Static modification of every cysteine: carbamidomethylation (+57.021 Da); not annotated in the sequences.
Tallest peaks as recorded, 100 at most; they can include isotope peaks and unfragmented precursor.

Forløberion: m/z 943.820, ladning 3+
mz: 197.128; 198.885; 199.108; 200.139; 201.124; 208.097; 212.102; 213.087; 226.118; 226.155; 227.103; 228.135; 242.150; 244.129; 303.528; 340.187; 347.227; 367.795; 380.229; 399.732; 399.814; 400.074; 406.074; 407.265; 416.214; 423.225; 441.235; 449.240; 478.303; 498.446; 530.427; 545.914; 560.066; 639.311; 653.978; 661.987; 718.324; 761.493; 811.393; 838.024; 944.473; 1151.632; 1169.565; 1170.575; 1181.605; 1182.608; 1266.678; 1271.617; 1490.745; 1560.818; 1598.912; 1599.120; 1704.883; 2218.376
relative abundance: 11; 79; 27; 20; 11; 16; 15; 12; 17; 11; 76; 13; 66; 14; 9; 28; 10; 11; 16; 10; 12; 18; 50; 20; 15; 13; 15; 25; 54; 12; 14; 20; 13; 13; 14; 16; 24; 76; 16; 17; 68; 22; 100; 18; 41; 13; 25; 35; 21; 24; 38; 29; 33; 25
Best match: IQPELTTNEVITSHDSSTN(deam)GLIAFIK (probable, 85%); alternatively none of these (unlikely, 15%)
Backbone bonds with an ion: 8 of 25
Measured neutral mass: 2828.438 Da
Order taken from the database: I1-Q2, P3-E4, L5-V10, I11-T12, S13-D15, S16-N19, G20-I22, F24-K26
Interpreted peaks: 407.265: y3; 478.303: y4; 761.493: y7; 1151.632: y11; 1490.745: y14; 1704.883: y16; 1181.605: y22^2; 242.150: b2; 340.187: internal PEL; 441.235: internal PELT

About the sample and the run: The sample under study is from Schistosoma mansoni. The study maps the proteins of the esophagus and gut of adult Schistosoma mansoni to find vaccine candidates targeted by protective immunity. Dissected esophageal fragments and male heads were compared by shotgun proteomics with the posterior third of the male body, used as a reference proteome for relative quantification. Sample conditions: material: esophageal fragment; time: adult, 45 days after mouse infection. The digest was prepared with trypsin.